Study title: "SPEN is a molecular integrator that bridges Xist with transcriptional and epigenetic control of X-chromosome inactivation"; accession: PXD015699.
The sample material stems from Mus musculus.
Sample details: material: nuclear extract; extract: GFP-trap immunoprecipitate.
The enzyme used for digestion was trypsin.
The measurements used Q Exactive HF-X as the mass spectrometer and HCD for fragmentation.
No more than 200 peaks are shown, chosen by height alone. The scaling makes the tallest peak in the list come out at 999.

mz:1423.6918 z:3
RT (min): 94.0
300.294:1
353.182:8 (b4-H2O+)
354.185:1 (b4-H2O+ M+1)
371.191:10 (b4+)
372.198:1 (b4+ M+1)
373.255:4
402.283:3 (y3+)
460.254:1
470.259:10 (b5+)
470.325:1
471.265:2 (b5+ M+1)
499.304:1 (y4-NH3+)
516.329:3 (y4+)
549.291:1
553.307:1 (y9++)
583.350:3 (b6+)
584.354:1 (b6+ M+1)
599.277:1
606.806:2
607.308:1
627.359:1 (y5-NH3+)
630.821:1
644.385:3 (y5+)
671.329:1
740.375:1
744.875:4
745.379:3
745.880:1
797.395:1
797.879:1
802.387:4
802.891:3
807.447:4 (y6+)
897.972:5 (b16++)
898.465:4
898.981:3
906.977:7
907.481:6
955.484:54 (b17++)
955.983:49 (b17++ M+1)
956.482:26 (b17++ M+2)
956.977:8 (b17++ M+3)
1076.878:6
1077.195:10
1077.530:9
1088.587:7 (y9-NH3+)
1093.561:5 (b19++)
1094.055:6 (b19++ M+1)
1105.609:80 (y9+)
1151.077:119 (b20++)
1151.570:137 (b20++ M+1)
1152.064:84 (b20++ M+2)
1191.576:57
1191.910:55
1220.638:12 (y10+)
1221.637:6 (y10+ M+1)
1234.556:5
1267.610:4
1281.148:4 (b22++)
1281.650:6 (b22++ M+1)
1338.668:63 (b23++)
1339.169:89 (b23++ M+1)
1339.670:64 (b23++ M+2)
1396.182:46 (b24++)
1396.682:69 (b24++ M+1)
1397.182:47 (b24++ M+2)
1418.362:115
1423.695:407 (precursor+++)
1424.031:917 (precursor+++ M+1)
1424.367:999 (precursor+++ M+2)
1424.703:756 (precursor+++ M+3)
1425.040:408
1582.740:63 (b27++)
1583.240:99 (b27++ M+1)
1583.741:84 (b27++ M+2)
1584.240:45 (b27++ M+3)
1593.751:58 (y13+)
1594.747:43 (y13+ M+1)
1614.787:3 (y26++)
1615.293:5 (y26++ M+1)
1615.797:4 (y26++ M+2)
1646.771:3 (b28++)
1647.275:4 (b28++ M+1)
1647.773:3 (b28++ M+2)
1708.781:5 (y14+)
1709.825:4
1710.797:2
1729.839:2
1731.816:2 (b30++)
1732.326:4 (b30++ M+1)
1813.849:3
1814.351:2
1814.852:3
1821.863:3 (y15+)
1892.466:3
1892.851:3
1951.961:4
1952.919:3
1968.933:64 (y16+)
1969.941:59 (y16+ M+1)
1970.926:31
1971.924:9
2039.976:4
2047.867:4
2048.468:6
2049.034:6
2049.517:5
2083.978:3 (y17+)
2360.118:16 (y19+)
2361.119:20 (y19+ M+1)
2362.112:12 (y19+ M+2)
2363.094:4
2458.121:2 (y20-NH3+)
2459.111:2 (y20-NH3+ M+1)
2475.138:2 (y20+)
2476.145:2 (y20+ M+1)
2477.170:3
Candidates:
- (ac)-AGTVVLDDVELREAQRDYLDFLDDEEDQGIYQNKVR (almost certain)
Matched intensity: 85%
Bond coverage: 19 of 35
Protein match: DNA replication licensing factor MCM3 (Mcm3, P25206)
Position in protein: 2-37
Organism: Mus musculus
Measured neutral mass: 4268.054 Da
Order taken from the database: A1-V4, D7-E10, L11-R16, Y18-L19, G29-I30, K34-R36